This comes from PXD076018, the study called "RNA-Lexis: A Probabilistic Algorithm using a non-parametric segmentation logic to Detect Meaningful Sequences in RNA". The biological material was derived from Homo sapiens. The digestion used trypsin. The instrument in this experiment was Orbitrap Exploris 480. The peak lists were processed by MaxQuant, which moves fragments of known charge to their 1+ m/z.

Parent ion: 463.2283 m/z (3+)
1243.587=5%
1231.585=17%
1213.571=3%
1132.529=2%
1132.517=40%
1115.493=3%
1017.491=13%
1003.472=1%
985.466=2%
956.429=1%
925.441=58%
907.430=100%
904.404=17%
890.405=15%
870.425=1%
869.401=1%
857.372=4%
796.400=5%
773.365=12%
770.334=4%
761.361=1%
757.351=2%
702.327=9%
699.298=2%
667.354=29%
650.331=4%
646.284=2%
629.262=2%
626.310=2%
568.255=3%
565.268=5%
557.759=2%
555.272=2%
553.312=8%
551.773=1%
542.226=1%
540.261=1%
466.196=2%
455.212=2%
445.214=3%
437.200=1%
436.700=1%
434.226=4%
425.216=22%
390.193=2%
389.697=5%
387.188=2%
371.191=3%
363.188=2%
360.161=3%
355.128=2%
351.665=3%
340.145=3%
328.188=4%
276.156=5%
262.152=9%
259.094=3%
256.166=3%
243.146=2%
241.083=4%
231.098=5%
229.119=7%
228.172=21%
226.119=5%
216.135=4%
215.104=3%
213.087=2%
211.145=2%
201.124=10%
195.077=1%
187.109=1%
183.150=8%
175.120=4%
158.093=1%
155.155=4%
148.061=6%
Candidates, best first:
  (+57.02)-VVDLMAHMASKE (confidence 80%)
  another sequence or form (confidence 20%)
Annotated peaks:
  1132.517 y10
  228.172 a2
  904.404 y8
  1231.585 y11
  1017.491 y9
  773.365 y7
  702.327 y6
  148.061 y1
  565.268 y5
  276.156 y2
  328.188 int(VDL)
  434.226 y4
  1115.493 y10-17
  340.145 int(MAH)
  360.161 int(DLM)
  256.166 b2
  351.665 y6(2+)
  1213.571 y11-18
  371.191 b3
  363.188 y3
  387.188 y7(2+)
  557.759 y10-18(2+)